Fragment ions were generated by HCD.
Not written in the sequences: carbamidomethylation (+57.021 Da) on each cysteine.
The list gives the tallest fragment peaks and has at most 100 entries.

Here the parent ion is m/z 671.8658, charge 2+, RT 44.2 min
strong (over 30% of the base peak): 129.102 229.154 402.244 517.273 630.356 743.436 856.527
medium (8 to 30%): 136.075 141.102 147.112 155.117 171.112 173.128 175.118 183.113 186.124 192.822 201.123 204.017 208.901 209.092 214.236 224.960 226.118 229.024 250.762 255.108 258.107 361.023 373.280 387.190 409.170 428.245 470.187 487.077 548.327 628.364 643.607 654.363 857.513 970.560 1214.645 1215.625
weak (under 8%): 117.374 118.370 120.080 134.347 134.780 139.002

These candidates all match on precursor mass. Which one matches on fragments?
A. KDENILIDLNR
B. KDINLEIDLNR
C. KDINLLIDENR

A, that is, KDENILIDLNR.

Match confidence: firm
Fragment ions: 175.118 -> y_1, 402.244 -> y_3, 517.273 -> y_4, 630.356 -> y_5, 743.436 -> y_6, 856.527 -> y_7, 970.560 -> y_8, 1214.645 -> y_10, 226.118 -> b_2-H2O, 470.187 -> b_4-NH3